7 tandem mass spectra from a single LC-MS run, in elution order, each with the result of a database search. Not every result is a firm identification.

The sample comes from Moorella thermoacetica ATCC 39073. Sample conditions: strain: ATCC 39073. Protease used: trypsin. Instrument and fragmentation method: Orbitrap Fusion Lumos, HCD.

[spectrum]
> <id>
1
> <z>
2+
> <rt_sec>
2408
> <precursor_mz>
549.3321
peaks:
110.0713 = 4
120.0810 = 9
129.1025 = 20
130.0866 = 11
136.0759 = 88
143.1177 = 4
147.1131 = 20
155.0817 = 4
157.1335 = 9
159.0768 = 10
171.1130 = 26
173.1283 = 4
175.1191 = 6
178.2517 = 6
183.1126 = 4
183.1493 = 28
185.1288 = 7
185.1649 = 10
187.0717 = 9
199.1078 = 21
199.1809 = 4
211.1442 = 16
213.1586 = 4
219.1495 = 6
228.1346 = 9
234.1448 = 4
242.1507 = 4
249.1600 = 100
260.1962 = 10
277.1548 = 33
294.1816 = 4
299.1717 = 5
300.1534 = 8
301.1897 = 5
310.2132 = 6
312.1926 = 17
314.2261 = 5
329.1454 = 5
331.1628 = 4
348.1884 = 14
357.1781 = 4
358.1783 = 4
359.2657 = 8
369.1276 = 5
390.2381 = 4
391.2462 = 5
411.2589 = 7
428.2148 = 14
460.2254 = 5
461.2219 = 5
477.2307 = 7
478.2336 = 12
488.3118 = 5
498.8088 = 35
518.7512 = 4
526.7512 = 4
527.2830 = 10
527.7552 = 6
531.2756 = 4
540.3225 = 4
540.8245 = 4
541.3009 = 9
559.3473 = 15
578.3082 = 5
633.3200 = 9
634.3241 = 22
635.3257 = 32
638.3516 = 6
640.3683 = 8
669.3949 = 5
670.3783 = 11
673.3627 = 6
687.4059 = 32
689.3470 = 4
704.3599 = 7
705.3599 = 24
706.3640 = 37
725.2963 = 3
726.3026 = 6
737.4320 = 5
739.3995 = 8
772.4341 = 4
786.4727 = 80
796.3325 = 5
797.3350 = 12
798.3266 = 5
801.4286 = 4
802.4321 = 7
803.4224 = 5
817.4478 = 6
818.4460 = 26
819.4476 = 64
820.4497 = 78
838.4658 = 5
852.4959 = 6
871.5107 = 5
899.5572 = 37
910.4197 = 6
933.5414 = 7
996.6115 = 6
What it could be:
* TPIVQAEVIK, 99%
Bonds covered: 9 of 9
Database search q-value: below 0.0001
Labelled peaks:
129.1025,y_1-H2O
130.0866,y_1-NH3
147.1131,y_1
171.1130,a_2
199.1078,b_2
260.1962,y_2
294.1816,b_3-H2O
299.1717,int(VQA)
300.1534,int(AEV)
310.2132,int(PIV)
312.1926,b_3
329.1454,int(QAE)
359.2657,y_3
411.2589,b_4
428.2148,int(VQAE)
488.3118,y_4
498.8088,y_9(2+)
540.3225,p-H2O(2+)
540.8245,p-NH3(2+)
559.3473,y_5
638.3516,int(PIVQAE)
669.3949,y_6-H2O
670.3783,y_6-NH3
687.4059,y_6
739.3995,b_7
786.4727,y_7
820.4497,b_8-H2O
838.4658,b_8
899.5572,y_8
933.5414,b_9-H2O
996.6115,y_9

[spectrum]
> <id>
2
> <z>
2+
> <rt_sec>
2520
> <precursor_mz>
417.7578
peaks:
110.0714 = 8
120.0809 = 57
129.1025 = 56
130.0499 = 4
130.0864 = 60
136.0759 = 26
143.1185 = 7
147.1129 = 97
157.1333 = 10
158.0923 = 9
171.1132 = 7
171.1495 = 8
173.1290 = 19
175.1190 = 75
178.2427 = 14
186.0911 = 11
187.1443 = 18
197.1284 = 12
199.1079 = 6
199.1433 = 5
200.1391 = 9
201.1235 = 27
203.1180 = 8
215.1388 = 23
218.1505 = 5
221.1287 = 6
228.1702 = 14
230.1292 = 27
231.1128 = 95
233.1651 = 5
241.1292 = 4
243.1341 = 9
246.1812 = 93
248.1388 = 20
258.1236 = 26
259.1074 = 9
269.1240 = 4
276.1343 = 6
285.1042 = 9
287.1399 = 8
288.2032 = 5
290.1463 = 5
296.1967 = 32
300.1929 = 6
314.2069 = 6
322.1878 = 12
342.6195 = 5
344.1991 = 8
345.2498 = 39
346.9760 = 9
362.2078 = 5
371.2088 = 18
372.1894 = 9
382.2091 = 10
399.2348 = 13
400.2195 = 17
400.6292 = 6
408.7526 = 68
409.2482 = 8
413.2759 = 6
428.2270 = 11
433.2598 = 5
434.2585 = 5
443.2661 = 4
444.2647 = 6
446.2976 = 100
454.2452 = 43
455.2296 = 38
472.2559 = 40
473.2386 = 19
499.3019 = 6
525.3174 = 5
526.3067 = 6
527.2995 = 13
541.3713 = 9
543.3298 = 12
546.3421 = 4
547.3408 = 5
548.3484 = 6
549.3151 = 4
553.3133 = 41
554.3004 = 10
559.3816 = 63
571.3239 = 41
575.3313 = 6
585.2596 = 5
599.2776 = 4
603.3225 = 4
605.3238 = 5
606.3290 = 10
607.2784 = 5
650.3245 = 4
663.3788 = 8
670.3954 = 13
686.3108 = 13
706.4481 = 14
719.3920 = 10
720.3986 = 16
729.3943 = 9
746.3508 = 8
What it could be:
* QFLTVVK, 99%
Bonds covered: 6 of 6
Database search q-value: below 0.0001
Labelled peaks:
120.0809,imm. F
129.1025,y_1-H2O
130.0864,y_1-NH3
147.1129,y_1
171.1495,int(VV-CO)
173.1290,int(TV-CO)
199.1433,int(VV)
201.1235,int(TV)
215.1388,y_4-NH3(2+)
228.1702,y_2-H2O
246.1812,y_2
248.1388,a_2
258.1236,b_2-H2O
259.1074,b_2-NH3
276.1343,b_2
296.1967,int(LTV-H2O)
300.1929,int(TVV)
314.2069,int(LTV)
344.1991,int(FLT-H2O)
345.2498,y_3
362.2078,int(FLT)
371.2088,b_3-H2O
372.1894,b_3-NH3
408.7526,p-H2O(2+)
409.2482,p-NH3(2+)
413.2759,int(LTVV)
446.2976,y_4
472.2559,b_4-H2O
473.2386,b_4-NH3
541.3713,y_5-H2O
559.3816,y_5
571.3239,b_5-H2O
670.3954,b_6-H2O
706.4481,y_6

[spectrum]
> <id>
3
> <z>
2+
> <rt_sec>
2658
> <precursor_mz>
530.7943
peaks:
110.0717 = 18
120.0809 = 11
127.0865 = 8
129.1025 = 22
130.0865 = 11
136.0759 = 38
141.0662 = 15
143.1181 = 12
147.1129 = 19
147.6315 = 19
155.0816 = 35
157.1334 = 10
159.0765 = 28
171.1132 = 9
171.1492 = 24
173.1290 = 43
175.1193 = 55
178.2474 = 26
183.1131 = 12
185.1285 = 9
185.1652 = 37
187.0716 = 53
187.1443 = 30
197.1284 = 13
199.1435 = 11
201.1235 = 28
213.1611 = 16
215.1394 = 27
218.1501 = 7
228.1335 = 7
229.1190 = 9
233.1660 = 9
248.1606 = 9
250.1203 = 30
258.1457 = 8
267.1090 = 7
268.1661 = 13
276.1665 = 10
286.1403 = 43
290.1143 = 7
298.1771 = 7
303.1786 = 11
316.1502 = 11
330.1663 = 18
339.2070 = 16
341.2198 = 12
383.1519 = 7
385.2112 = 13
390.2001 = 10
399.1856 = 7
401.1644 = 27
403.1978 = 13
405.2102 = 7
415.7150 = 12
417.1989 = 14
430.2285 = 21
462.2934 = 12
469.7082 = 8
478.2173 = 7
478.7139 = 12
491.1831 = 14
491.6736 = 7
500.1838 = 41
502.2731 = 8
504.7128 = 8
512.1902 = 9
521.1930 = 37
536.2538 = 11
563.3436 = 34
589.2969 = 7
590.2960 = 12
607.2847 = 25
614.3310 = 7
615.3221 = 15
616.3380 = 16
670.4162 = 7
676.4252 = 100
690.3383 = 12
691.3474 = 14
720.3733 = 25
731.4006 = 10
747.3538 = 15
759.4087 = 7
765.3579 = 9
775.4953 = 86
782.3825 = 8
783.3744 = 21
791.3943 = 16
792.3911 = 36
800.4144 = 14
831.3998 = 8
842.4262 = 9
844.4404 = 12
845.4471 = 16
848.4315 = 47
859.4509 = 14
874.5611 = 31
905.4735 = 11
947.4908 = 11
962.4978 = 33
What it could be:
* IVQIAMETR, 90%
Bonds covered: 8 of 8
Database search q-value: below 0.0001
Taxon: Moorella thermoacetica
Labelled peaks:
175.1193,y_1
185.1652,a_2
213.1611,b_2
276.1665,y_2
341.2198,b_3
405.2102,y_3
415.7150,y_7-H2O(2+)
536.2538,y_4
607.2847,y_5
720.3733,y_6
831.3998,y_7-NH3
848.4315,y_7
947.4908,y_8
Likely also present: GEVVITTLTK (2+), giving y_1 147.1129, b_2 187.0716, y_2 248.1606, b_3 286.1403, b_4 385.2112, y_4 462.2934, y_5 563.3436, y_6 676.4252, y_7 775.4953, y_8 874.5611

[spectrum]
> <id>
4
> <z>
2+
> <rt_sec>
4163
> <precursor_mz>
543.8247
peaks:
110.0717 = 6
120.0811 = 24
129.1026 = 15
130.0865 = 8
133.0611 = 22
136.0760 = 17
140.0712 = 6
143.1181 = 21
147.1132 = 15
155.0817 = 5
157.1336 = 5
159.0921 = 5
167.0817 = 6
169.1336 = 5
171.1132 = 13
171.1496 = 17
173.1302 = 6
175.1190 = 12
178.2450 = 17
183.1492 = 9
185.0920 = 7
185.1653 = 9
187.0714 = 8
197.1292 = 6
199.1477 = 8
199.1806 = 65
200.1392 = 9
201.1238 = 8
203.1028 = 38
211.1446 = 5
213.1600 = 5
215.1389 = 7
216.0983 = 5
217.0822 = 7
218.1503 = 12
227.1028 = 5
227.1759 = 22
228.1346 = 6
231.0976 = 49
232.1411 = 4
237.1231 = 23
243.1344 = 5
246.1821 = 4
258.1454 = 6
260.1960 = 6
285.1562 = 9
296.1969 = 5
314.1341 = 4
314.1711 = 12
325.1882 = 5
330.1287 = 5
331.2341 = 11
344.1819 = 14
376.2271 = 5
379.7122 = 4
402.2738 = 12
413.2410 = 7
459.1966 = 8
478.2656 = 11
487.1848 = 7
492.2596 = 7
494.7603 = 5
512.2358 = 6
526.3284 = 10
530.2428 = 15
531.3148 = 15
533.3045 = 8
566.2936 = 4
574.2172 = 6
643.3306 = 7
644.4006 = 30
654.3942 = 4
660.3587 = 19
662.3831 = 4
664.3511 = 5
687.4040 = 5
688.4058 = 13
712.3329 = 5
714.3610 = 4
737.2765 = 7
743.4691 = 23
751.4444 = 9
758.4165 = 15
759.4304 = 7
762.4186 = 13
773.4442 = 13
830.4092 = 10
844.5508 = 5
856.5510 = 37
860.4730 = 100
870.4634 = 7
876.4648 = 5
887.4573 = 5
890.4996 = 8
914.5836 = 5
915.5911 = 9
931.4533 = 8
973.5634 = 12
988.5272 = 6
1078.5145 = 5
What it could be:
* LLSLEEAIAK, 85%
* TELVLEAIAK, 15%
More than one sequence is compatible with the scan.
Bonds covered: 9 of 9
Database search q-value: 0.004
Labelled peaks (top candidate):
129.1026,y_1-H2O
130.0865,y_1-NH3
147.1132,y_1
199.1806,a_2
200.1392,y_2-H2O
201.1238,y_2-NH3
218.1503,y_2
227.1759,b_2
296.1969,b_3-H2O
314.1711,int(EAI)
330.1287,int(EEA)
331.2341,y_3
402.2738,y_4
531.3148,y_5
643.3306,y_6-NH3
660.3587,y_6
773.4442,y_7
860.4730,y_8
973.5634,y_9

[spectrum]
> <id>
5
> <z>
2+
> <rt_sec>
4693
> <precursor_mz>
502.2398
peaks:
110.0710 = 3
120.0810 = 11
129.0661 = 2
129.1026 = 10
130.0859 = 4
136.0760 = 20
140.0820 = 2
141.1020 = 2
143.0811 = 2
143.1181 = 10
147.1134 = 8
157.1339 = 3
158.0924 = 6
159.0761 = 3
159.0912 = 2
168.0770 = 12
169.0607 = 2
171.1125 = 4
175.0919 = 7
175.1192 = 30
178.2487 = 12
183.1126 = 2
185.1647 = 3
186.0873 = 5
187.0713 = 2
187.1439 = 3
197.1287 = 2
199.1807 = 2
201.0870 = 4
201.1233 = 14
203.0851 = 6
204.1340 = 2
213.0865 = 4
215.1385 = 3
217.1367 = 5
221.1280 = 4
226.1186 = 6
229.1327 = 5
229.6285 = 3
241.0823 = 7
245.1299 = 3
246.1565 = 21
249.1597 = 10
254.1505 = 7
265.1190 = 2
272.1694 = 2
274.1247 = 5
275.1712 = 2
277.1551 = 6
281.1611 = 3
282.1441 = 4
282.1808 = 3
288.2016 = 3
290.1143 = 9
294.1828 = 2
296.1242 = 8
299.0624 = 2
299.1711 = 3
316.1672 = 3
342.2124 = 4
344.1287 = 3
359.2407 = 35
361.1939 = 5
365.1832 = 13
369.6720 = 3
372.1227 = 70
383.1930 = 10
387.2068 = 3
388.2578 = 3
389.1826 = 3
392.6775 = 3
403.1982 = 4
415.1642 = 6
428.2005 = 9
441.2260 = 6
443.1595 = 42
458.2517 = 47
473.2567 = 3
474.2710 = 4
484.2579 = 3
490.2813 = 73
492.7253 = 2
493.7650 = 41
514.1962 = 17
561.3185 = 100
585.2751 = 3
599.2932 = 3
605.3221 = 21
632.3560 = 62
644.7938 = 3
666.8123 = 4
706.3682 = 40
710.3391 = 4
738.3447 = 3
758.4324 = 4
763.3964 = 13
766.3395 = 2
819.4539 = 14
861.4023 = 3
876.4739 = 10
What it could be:
* [-17.0265]-QEMAAMLAR, 99%
Bonds covered: 7 of 8
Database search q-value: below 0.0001
Labelled peaks:
143.0811,int(AA)
158.0924,y_1-NH3
175.0919,int(MA-CO)
175.1192,y_1
203.0851,int(MA)
213.0865,a_2
217.1367,int(ML-CO)
229.1327,y_2-NH3
241.0823,b_2
245.1299,int(ML)
246.1565,y_2
274.1247,int(MAA)
281.1611,y_5(2+)
316.1672,int(AML)
342.2124,y_3-NH3
344.1287,a_3
359.2407,y_3
372.1227,b_3
387.2068,int(AAML)
415.1642,a_4
443.1595,b_4
473.2567,y_4-NH3
490.2813,y_4
514.1962,b_5
561.3185,y_5
632.3560,y_6
763.3964,y_7
Likely also present: QGITFPWR (2+), giving b_2 186.0873, b_3 299.1711, y_3 458.2517, y_4 605.3221, y_5 706.3682, y_6 819.4539, y_7 876.4739

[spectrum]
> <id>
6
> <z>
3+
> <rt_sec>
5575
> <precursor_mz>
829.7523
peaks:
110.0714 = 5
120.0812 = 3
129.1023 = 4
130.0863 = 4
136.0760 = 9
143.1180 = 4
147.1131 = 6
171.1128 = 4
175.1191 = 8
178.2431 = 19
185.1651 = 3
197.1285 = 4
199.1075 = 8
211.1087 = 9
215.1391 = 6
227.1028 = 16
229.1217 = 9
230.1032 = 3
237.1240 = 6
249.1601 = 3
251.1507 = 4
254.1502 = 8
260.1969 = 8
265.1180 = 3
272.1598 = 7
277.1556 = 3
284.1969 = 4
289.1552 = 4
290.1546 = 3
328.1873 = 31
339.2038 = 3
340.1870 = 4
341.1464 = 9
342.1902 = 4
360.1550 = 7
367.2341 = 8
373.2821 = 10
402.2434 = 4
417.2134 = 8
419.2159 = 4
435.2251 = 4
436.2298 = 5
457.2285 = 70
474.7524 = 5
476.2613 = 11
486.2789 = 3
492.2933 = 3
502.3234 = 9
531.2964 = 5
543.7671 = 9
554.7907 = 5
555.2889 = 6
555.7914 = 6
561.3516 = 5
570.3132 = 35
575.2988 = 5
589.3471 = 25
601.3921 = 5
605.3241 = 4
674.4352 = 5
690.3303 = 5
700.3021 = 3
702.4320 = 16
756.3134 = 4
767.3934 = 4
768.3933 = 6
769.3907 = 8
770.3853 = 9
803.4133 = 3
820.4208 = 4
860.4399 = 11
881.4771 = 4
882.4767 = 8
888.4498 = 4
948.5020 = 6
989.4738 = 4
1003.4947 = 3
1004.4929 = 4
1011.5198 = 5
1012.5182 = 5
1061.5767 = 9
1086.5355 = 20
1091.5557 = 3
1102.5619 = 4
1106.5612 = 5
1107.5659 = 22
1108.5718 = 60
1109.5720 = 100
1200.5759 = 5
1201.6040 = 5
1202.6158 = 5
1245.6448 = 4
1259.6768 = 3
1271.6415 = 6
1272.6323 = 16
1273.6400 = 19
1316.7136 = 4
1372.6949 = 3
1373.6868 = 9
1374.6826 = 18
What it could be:
* IPGAIHIPFDPENPEGLDEDALK, 98%
Bonds covered: 13 of 22
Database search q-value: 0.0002
Labelled peaks:
110.0714,imm. H
120.0812,imm. F
129.1023,y_1-H2O
130.0863,y_1-NH3
147.1131,y_1
260.1969,y_2
339.2038,b_4
531.2964,b_10(2+)
543.7671,y_10(2+)
561.3516,a_6
575.2988,y_5
589.3471,b_6
674.4352,a_7
690.3303,y_6
702.4320,b_7
803.4133,y_7
860.4399,y_8
989.4738,y_9
1061.5767,b_10
1086.5355,y_10
1200.5759,y_11

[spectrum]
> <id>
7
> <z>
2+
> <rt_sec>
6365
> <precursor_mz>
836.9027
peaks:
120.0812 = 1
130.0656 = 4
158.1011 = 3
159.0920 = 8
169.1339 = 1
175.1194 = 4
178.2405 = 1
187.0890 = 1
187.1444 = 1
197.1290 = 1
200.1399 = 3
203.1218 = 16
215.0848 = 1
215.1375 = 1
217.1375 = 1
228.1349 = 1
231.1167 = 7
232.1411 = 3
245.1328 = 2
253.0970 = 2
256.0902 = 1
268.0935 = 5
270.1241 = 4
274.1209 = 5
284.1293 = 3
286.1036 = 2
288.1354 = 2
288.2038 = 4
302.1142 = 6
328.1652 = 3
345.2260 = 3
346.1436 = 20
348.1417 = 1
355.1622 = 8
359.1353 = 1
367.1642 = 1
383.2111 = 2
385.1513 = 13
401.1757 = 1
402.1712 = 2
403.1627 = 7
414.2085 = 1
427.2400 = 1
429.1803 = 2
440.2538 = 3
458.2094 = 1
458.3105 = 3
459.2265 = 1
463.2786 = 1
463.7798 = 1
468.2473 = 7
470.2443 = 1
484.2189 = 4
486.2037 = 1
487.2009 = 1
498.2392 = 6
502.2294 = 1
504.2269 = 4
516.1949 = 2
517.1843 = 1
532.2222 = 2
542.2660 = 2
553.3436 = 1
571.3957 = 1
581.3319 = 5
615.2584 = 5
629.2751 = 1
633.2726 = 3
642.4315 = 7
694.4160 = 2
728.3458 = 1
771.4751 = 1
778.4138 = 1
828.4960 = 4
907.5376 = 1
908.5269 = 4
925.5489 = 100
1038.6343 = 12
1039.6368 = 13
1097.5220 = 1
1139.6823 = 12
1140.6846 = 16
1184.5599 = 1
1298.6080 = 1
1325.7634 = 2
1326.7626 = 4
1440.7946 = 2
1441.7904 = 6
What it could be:
* NLFNSGFDFDIDIR, 55%
* NLFNSGFDFDLDIR, 30%
The I/L forms fit the peaks equally well.
Labelled peaks (top candidate):
120.0812,imm. F
175.1194,y_1
200.1399,a_2
228.1349,b_2
288.2038,y_2
778.4138,y_6
1097.5220,y_9
1184.5599,y_10
1298.6080,y_11
Likely also present: MVDWTIPGEAIILGR (2+), giving b_2 231.1167, y_2 232.1411, y_3 345.2260, b_3 346.1436, y_4 458.3105, b_4 532.2222, y_5 571.3957, b_5 633.2726, y_6 642.4315, y_7 771.4751, y_8 828.4960, y_9 925.5489, y_10 1038.6343, y_11 1139.6823, y_12 1325.7634, y_13 1440.7946